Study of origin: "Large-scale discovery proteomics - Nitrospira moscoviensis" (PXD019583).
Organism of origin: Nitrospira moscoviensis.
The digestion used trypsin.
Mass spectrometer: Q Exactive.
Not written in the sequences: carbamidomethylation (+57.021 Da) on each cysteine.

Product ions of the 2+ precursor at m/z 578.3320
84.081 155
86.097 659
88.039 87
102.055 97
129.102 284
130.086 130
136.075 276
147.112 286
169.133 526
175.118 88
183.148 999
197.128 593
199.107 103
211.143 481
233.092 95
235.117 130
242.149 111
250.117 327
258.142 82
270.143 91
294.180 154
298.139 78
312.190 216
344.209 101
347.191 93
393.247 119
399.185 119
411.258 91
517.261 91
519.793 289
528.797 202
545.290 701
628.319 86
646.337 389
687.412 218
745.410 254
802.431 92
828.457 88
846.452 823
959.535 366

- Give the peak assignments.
  y1+	147.112
y3+	347.191
y5+	545.290
y6+	646.337
y7+	745.410
y8+	846.452
y9+	959.535
y10++	528.797
b2+	197.128
b4+	411.258
y1-H2O+	129.102
y1-NH3+	130.086
y2-H2O+	258.142
y10-H2O++	519.793
b4-H2O+	393.247
a2+	169.133
internal PL-CO	183.148
internal TP	199.107
internal PL	211.143
internal PTA	270.143
internal PLT-H2O	294.180
internal PLT	312.190
internal PTAE	399.185
K-NH3 immonium	84.081
L/I immonium	86.097
E immonium	102.055

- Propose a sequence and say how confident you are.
    VPLTVTPTAEK, 99%